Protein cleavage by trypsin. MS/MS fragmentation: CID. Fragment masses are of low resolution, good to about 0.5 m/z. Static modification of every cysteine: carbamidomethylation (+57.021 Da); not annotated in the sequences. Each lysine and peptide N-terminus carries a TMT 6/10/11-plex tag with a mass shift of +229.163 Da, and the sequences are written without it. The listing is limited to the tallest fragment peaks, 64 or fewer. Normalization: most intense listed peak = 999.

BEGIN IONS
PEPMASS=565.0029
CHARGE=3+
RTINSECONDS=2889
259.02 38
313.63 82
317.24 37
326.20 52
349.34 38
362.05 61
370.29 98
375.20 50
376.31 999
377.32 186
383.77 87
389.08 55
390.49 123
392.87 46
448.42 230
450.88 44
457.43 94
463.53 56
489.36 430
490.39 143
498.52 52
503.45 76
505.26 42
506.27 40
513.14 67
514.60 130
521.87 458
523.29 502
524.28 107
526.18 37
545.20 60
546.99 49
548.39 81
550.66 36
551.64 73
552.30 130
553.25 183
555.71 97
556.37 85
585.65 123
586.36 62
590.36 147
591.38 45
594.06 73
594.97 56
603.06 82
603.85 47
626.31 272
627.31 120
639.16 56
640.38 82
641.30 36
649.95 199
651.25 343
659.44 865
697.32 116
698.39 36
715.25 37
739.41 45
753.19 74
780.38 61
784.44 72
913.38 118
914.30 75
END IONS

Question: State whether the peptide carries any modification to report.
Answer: No, none to report.

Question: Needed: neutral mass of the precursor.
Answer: First m/z − 1.00728, then × 3: 1691.987 Da.

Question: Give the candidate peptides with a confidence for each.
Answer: AVLIASEEQFK
P(correct): 0.99

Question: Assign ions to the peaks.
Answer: 313.63 b4^2 | 376.31 y1 | 377.32 y1 iso1 | 383.77 b6-H2O^2 | 457.43 b7^2 | 521.87 b8^2 | 523.29 y2 | 524.28 y2 iso1 | 585.65 b9^2 | 626.31 b4 | 627.31 b4 iso1 | 651.25 y3 | 659.44 b10^2 | 697.32 b5 | 698.39 b5 iso1 | 780.38 y4 | 784.44 b6 | 913.38 b7 | 914.30 b7 iso1

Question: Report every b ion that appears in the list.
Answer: b4, b5, b6, b7, b8, b9 and b10.

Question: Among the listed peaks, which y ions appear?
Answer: y1, y2, y3 and y4.

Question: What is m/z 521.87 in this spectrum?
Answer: m/z 521.87 represents b8^2, namely the first 8 residues (AVLIASEE), charge 2+.

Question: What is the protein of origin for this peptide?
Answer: Lethal(2) giant larvae protein homolog 1 (LLGL1, Q15334), residues 824 to 834.